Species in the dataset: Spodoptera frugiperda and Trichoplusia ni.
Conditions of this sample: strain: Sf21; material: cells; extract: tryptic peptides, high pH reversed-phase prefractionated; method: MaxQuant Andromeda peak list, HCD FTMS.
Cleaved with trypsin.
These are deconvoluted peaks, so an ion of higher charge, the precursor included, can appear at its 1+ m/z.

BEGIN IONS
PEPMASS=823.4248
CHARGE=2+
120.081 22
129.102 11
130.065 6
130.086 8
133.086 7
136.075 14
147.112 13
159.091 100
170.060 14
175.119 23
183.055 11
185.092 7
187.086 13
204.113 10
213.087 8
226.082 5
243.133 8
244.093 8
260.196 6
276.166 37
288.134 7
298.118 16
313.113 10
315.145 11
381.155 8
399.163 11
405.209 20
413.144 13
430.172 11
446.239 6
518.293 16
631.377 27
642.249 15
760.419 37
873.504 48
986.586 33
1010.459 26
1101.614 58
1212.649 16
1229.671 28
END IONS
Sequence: ETWQDLLELIETR 0.99
Chemical formula: C73H116N18O25 | Monoisotopic mass: 1644.8359 Da | Share of listed intensity explained: 70% | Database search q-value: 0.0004 | Precursor neutral mass: 1644.835 Da | Order not fixed by the main ion series: E1-W3
Peak assignments:
- y1 +R, 175.119
- y2 +T, 276.166
- y3 +E, 405.209
- y4 +I, 518.293
- y5 +L, 631.377
- y6 +E, 760.419
- y7 +L, 873.504
- y8 +L, 986.586
- y9 +D, 1101.614
- y10 +Q, 1229.671
- y10-NH3, 1212.649
- b2-H2O, 213.087
- b3-H2O, 399.163
- b5-H2O, 642.249
- int. LE, 243.133
- int. QD, 244.093
- int. TW, 288.134
- int. WQ, 315.145
- int. WQD, 430.172
- W immonium, 159.091